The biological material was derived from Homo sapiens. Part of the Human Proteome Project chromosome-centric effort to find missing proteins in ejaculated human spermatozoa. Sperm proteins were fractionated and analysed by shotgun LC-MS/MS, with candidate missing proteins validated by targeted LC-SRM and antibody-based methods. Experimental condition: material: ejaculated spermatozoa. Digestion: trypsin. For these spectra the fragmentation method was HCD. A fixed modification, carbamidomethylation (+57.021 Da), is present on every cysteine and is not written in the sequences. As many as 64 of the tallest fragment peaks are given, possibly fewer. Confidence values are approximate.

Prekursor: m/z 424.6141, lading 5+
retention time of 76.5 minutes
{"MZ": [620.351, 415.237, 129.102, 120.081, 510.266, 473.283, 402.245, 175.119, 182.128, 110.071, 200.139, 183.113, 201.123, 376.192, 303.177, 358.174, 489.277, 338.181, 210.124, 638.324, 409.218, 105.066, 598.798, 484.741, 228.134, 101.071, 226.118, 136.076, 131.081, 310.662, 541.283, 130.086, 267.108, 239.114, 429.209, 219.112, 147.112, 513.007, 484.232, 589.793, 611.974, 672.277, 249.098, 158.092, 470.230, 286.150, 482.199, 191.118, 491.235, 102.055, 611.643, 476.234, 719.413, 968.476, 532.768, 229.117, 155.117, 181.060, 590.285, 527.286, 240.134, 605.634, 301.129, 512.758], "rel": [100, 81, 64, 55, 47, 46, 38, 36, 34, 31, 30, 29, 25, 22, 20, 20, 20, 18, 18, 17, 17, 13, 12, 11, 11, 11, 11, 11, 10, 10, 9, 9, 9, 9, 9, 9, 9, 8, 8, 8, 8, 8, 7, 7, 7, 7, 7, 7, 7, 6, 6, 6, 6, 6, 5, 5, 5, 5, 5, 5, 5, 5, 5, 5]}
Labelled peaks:
Q immonium: 101.071
E immonium: 102.055
H immonium: 110.071
a2: 131.081
Y immonium: 136.076
y1-NH3: 158.092
y1: 175.119
y5-H2O²⁺: 310.662
y2: 338.181
y3: 409.218
y8-NH3²⁺: 476.234
internal SQHE: 482.199
y8²⁺: 484.741
y4: 510.266
y9-NH3²⁺: 532.768
y9²⁺: 541.283
y10-H2O²⁺: 589.793
y10-NH3²⁺: 590.285
y10²⁺: 598.798
y15³⁺: 611.643
y15³⁺ M+1: 611.974
y5: 638.324
y8: 968.476
Proposed peptide: ASQHELEKDLSDKQTAYR, high
Molecular formula: C89H143N27O33 | Monoisotopic mass: 2118.0342 Da | Protein: Tektin-3 (TEKT3, Q9BXF9) | Position in protein: 249-266 | Precursor neutral mass: 2118.034 Da | Order not shown by the fragments: A1-Q3, H4-K8, S11-K13